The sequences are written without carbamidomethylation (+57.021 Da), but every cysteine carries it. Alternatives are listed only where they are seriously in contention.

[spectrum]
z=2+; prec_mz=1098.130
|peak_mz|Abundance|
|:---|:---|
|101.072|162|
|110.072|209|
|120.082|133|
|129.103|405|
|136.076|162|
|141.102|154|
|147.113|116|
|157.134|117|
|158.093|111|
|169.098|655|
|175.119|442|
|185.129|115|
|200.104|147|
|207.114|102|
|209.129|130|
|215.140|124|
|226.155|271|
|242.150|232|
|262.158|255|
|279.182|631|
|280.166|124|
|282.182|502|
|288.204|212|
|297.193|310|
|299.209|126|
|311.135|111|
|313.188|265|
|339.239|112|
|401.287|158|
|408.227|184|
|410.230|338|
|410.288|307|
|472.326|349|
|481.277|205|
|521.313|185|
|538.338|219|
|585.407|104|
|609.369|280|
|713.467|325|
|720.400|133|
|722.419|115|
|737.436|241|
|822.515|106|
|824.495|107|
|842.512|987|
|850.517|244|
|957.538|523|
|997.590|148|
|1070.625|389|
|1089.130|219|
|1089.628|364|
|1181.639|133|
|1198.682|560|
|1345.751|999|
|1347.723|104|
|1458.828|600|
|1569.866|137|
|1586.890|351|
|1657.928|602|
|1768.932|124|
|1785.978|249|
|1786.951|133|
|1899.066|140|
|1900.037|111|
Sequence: KPALQAQLFQLDEQIALLR [very high, 99%]
Mods: none
Organism: Neurospora crassa
Precursor neutral mass: 2194.245 Da
Stretches of unproven order: K1-P2
Marked peaks: 101.072: imm. Q, 120.082: imm. F, 141.102: int(PA-CO), 157.134: int(AL-CO), 158.093: y1-NH3, 169.098: int(PA), 175.119: y1, 185.129: int(AL), 200.104: int(QA), 209.129: b2-NH3, 226.155: b2, 242.150: int(LQ), 279.182: b3-H2O, 280.166: b3-NH3, 282.182: int(PAL), 288.204: y2, 297.193: b3, 313.188: int(ALQ), 401.287: y3, 472.326: y4, 481.277: int(PALQA), 521.313: b5-NH3, 538.338: b5, 585.407: y5, 609.369: b6, 713.467: y6, 720.400: b7-NH3, 737.436: b7, 824.495: y7-H2O, 842.512: y7, 850.517: b8, 957.538: y8, 997.590: b9, 1070.625: y9, 1089.130: parent-H2O^2, 1089.628: parent-NH3^2, 1198.682: y10, 1345.751: y11, 1458.828: y12, 1569.866: y13-NH3, 1586.890: y13, 1657.928: y14, 1785.978: y15, 1899.066: y16

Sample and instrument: The sample analysed here came from Neurospora crassa. Sample details: strain: FGSC 2489; genotype: wild type; medium: Vogel's salts, pre-grown on 2% sucrose; treatment: cellobiose; dose: 0.5%; time: 2 minute. Cleavage enzyme: trypsin. The instrument was Q Exactive.